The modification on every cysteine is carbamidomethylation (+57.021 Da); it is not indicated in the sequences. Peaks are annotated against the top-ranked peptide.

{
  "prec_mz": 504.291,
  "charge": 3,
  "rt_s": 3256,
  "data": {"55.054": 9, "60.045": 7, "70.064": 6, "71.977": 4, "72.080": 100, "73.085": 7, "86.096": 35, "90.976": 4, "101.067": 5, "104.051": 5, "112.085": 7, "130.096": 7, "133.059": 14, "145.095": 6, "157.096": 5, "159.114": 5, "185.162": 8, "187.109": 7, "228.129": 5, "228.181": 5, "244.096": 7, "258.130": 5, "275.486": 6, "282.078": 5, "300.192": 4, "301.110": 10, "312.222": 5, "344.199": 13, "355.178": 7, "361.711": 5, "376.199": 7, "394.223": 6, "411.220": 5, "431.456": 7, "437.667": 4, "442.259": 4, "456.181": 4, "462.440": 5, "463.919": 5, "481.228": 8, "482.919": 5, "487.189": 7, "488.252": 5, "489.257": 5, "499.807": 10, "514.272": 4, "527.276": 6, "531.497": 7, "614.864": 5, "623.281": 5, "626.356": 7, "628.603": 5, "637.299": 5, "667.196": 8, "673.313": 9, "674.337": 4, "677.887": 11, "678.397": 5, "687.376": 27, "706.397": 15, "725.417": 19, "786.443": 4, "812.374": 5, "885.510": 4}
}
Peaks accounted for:
70.064 → Imm-P
72.080 → Imm-V
73.085 → Imm-V isotope
86.096 → Imm-L/I
112.085 → Imm-R-NH3
157.096 → b2
344.199 → y6++
499.807 → y9++
626.356 → b7
677.887 → y13++
687.376 → y6
706.397 → y14++
725.417 → b8
786.443 → y7
885.510 → y8
Ranked matches:
#1 VGAGDIIVVPADTKR | 90%
PTMs: none
Theoretical neutral mass: 1509.8515 Da
Backbone bonds with an ion: 6 of 14
Protein's organism: Haloferax mediterranei
Precursor neutral mass: 1509.851 Da
Order not fixed by the main ion series: A3-I6, P10-R15

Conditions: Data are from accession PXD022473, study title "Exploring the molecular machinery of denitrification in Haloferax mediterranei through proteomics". Taxonomy: Haloferax mediterranei ATCC 33500. Digest: trypsin. Precursor fragmentation: CID.